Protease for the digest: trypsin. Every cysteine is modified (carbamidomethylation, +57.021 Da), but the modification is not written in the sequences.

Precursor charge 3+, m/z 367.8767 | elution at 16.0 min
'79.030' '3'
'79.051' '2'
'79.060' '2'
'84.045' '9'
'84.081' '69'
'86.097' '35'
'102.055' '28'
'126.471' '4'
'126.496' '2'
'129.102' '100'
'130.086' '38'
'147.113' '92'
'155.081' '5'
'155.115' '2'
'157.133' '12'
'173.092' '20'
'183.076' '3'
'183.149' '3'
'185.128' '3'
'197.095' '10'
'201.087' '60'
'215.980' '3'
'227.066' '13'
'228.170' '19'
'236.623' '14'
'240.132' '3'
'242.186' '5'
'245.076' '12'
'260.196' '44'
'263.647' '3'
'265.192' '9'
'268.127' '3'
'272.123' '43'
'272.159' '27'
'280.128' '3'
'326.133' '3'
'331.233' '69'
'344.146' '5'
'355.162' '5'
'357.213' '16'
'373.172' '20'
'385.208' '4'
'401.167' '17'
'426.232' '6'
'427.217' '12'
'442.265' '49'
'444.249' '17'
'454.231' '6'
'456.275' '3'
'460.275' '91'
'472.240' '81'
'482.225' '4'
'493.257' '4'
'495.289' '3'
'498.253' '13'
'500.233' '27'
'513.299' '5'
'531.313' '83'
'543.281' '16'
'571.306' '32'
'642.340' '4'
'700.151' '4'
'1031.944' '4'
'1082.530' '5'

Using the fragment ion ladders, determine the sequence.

The neutral mass of the precursor (m/z 367.8767, 3+) is 1100.608 Da.

The y ladder begins at 19.018 (water plus a proton) and is read from the C-terminus:
y1 147.113: +128.095 = K
y2 260.196: +113.083 = L/I
y3 331.233: +71.037 = A
y4 460.275: +129.042 = E
y5 531.313: +71.038 = A
The gap from the last y ion to the whole peptide (MH+) is 570.30, which corresponds to a stretch of undetermined residues

Take a proton (1.007) as the start and read the b series from the N-terminus:
b2 228.170: +227.163 = maybe K + V; order not shown
b3 357.213: +129.043 = E
b4 472.240: +115.027 = D
b5 571.306: +99.066 = V
b6 642.340: +71.034 = A

Result: <gap 227.163>EDVAEALK, incomplete where a mass is shown. Each L may be isoleucine.

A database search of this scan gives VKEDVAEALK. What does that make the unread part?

227.163: VK, 227.163 by calculation
Peptide mass: 1100.608 Da (calculated).

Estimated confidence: very high
Ion assignments: 129.102: y1-H2O | 147.113: y1 | 460.275: y4 | 531.313: y5 | 472.240: b4 | 84.081: imm. K-NH3 | 331.233: y3 | 201.087: internal AE | 442.265: y4-H2O | 260.196: y2 | 272.123: internal AEA | 130.086: y1-NH3 | 86.097: imm. L/I | 571.306: b5 | 102.055: imm. E | 173.092: internal AE-CO | 373.172: internal KED | 228.170: b2 | 357.213: b3 | 236.623: b4²⁺ | 227.066: internal ED-H2O | 157.133: internal AL-CO | 245.076: internal ED | 84.045: imm. E-H2O | 454.231: b4-H2O | 344.146: internal EDV | 513.299: y5-H2O | 242.186: y2-H2O | 355.162: internal KED-H2O | 385.208: internal AEAL | 642.340: b6 | 326.133: internal EDV-H2O | 183.076: internal AE-H2O | 185.128: internal AL